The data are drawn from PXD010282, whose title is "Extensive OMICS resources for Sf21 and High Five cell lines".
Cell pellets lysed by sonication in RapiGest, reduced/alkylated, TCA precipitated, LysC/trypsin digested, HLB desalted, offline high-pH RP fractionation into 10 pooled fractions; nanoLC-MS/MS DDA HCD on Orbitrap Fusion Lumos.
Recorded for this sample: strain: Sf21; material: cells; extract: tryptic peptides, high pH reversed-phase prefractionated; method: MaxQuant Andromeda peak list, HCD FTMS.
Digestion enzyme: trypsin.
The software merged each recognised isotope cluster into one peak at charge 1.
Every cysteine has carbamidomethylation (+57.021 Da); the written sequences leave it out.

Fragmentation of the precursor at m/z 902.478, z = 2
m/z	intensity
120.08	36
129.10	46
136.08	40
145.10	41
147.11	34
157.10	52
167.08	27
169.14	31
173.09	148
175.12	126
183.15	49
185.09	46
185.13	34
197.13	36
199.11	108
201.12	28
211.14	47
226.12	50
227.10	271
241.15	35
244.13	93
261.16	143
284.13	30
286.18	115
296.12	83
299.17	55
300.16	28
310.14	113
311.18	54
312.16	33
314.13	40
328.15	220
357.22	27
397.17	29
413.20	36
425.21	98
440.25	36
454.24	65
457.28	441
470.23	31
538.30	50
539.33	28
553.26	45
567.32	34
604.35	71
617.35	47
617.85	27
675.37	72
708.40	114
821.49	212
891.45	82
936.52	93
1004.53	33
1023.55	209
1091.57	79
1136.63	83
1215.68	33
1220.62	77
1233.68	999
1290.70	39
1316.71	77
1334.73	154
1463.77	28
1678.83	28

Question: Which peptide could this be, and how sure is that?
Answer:
#1 VGSPETPLSDLGLISYR 99%

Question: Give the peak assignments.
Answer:
y11+	1233.68
int(PE)	227.10
int(PET)	328.15
y7+	821.49
y9+	1023.55
y12+	1334.73
y1+	175.12
y6+	708.40
int(PET-H2O)	310.14
int(TP)	199.11
y3+	425.21
y8+	936.52
b3+	244.13
y10+	1136.63
int(SPE-H2O)	296.12
y12-H2O+	1316.71
b2+	157.10
b3-H2O+	226.12
y4+	538.30
int(PL)	211.14
a2+	129.10
int(SP)	185.09
b6-H2O+	553.26
int(SPE)	314.13
imm(Y)	136.08
int(PLSD)	413.20
y11-H2O+	1215.68
b5+	470.23
int(LS)	201.12
y13+	1463.77
int(SP-H2O)	167.08

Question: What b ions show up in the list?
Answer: b2, b3 and b5.

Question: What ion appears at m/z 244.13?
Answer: It is b3+ at m/z 244.13: the first 3 residues (VGS), charge 1+.

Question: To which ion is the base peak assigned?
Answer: m/z 1233.68 is due to y11+, that is, the last 11 residues (PLSDLGLISYR), charge 1+.